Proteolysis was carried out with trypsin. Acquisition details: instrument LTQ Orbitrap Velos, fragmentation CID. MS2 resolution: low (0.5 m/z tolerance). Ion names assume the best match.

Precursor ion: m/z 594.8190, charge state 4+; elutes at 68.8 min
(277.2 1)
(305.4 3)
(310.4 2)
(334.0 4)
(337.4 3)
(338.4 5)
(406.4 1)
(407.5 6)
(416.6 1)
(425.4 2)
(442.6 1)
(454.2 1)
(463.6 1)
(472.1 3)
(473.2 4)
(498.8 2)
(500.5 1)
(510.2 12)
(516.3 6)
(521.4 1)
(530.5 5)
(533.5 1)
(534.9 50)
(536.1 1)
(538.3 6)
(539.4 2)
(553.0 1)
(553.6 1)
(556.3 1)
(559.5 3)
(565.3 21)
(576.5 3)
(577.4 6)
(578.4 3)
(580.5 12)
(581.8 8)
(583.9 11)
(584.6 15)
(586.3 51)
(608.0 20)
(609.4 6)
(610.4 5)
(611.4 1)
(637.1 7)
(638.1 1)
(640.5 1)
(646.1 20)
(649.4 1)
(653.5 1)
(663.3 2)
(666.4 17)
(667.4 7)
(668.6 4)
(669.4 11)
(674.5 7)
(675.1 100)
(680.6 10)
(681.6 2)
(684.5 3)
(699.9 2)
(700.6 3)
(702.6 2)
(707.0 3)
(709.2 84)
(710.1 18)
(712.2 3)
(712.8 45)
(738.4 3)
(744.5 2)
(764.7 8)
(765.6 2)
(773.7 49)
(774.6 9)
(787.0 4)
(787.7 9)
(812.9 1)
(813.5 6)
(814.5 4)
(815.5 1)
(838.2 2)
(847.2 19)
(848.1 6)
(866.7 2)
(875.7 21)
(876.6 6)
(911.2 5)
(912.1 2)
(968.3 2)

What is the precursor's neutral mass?
Using (m/z − 1.00728) × 4, the mass is 2375.247 Da.

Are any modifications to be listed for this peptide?
Negative.

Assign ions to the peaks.
580.5 = y9++ | 680.6 = y11++ | 709.2 = y12++ | 773.7 = y13++ | 847.2 = y14++ | 565.3 = y14+++ | 875.7 = y15++ | 608.0 = y16+++ | 646.1 = y17+++ | 675.1 = y18+++ | 712.8 = y19+++ | 684.5 = b7 | 538.3 = b5-H2O | 666.4 = b7-H2O | 813.5 = b8-H2O

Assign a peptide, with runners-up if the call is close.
{"QIISNAGFEGSIYIHQIKTEK": "near certain"}

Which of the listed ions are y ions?
y9, y11, y12, y13, y14, y15, y16, y17, y18 and y19.

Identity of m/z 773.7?
The ion observed at m/z 773.7 is y13++. It represents the last 13 residues (EGSIYIHQIKTEK), charge 2+.